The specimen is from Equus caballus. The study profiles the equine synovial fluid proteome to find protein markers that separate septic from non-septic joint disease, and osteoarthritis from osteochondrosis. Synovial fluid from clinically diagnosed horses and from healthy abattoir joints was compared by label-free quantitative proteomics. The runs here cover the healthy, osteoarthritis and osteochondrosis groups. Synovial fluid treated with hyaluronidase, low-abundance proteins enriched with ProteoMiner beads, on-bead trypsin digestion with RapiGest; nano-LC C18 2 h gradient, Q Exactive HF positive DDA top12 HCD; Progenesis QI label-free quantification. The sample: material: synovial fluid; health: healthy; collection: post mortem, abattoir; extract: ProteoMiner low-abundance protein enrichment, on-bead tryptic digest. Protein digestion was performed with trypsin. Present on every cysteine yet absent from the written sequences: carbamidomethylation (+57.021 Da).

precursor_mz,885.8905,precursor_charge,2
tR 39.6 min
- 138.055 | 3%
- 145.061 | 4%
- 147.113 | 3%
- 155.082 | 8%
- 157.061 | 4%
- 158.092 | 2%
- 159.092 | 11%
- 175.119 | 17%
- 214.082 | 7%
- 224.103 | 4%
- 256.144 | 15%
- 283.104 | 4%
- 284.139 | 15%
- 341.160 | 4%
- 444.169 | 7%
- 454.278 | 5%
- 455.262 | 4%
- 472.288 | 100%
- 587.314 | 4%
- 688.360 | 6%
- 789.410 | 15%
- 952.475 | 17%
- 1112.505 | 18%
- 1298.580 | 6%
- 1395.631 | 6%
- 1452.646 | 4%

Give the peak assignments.
m/z 145.061: b2
m/z 155.082: internal-GP
m/z 158.092: y1-NH3
m/z 159.092: immonium W
m/z 175.119: y1
m/z 214.082: b3-H2O
m/z 256.144: internal-PW-CO
m/z 284.139: internal-PW
m/z 341.160: internal-GPW
m/z 444.169: internal-PWC
m/z 454.278: y4-H2O
m/z 455.262: y4-NH3
m/z 472.288: y4
m/z 587.314: y5
m/z 688.360: y6
m/z 789.410: y7
m/z 952.475: y8
m/z 1112.505: y9
m/z 1298.580: y10
m/z 1395.631: y11
m/z 1452.646: y12

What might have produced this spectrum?
1. GSSSGPWCYTTDPTVR (confidence 99%)

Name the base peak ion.
m/z 472.288, ion y4, the last 4 residues (PTVR), charge 1+.

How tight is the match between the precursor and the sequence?
We calculate m/z 885.8912, so the error is -0.8 ppm.